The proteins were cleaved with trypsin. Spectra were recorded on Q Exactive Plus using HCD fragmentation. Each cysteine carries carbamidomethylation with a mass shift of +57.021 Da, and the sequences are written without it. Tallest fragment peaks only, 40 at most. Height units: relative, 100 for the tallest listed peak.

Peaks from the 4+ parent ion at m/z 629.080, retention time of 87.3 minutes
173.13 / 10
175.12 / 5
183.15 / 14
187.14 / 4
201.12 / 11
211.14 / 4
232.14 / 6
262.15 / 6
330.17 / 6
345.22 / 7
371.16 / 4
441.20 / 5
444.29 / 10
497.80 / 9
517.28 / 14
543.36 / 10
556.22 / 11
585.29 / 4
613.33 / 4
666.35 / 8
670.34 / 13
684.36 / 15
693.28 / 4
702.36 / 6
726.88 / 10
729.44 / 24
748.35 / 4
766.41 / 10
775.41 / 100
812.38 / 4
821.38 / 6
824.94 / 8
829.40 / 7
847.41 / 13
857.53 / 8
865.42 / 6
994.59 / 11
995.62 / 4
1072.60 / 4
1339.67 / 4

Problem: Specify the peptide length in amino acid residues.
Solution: Number of residues: 22.

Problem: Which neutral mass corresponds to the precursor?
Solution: By the relation M = (m/z − 1.00728) × 4, M is 2512.291 Da.

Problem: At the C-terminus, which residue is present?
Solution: Arginine [R].

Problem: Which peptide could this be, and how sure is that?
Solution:
- VTLDTATYVPIDDDHKWVVLGR (0.99)

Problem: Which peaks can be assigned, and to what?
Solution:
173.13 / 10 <a(2)>
175.12 / 5 <y(1)>
183.15 / 14 <PI-28 internal>
187.14 / 4 <?>
201.12 / 11 <b(2)>
211.14 / 4 <PI internal>
232.14 / 6 <y(2)>
262.15 / 6 <?>
330.17 / 6 <TLD internal>
345.22 / 7 <y(3)>
371.16 / 4 <?>
441.20 / 5 <PIDD internal>
444.29 / 10 <y(4)>
497.80 / 9 <y(8)^2>
517.28 / 14 <y(13)^3>
543.36 / 10 <y(5)>
556.22 / 11 <PIDDD internal>
585.29 / 4 <?>
613.33 / 4 <?>
666.35 / 8 <?>
670.34 / 13 <y(11)^2>
684.36 / 15 <b(7)-18>
693.28 / 4 <PIDDDH internal>
702.36 / 6 <b(7)>
726.88 / 10 <y(12)^2>
729.44 / 24 <y(6)>
748.35 / 4 <?>
766.41 / 10 <y(13)-18^2>
775.41 / 100 <y(13)^2>
812.38 / 4 <?>
821.38 / 6 <?>
824.94 / 8 <y(14)^2>
829.40 / 7 <?>
847.41 / 13 <b(8)-18>
857.53 / 8 <y(7)>
865.42 / 6 <b(8)>
994.59 / 11 <y(8)>
995.62 / 4 <?>
1072.60 / 4 <?>
1339.67 / 4 <y(11)>

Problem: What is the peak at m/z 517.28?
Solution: mz=517.28; ion=y(13)^3; description=the last 13 residues (PIDDDHKWVVLGR), charge 3+

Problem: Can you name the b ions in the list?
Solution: b2, b7 and b8.

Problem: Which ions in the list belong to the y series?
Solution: y1, y2, y3, y4, y5, y6, y7, y8, y11, y12, y13 and y14.